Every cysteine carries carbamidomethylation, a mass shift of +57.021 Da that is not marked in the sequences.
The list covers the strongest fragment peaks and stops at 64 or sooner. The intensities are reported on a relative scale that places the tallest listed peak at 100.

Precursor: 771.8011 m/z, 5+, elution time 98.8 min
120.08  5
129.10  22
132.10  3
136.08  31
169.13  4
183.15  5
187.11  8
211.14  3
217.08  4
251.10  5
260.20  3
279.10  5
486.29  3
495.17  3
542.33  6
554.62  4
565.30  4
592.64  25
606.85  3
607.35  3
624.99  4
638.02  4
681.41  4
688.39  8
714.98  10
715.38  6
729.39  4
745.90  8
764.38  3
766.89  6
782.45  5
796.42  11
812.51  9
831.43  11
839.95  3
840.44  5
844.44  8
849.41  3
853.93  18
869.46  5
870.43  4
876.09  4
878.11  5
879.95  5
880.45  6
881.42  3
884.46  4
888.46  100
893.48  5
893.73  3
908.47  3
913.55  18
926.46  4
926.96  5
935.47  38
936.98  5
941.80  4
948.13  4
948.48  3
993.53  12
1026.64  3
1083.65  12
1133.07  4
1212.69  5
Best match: DKAVWKCLVNRGAYNPLYDTDYEGLTGLRPEKL 0.98
PTMs: only the fixed ones | Cleavages seen: 16 of 32 | From protein: CCR4-NOT transcription complex subunit 11 (LOC113502199, A0A7E5WFH6) | Species: Trichoplusia ni
Labelled peaks: {"132.10": "y(1)", "136.08": "imm Y", "183.15": "internal-PL-CO", "211.14": "internal-PL", "217.08": "internal-DT", "251.10": "internal-YD-CO", "260.20": "y(2)", "279.10": "internal-YD", "486.29": "y(4)", "495.17": "internal-YDTD", "542.33": "y(10)++", "554.62": "b(14)+++", "592.64": "b(15)+++", "606.85": "y(11)++", "607.35": "y(11)++ iso1", "624.99": "b(16)+++", "688.39": "y(12)++", "745.90": "y(13)++", "796.42": "y(14)++", "812.51": "y(7)", "831.43": "b(14)++", "853.93": "y(15)++", "870.43": "b(7)-H2O", "879.95": "b(15)-NH3++", "880.45": "b(15)-NH3++ iso1", "913.55": "y(8)", "926.46": "y(16)-H2O++", "926.96": "y(16)-NH3++", "935.47": "y(16)++", "936.98": "b(16)++", "993.53": "b(17)++", "1026.64": "y(9)", "1083.65": "y(10)", "1212.69": "y(11)"}

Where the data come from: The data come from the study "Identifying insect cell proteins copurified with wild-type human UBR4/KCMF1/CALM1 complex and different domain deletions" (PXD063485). Species: Trichoplusia ni. For digestion, Asp-N was used. Instrument: Orbitrap Exploris 480, HCD.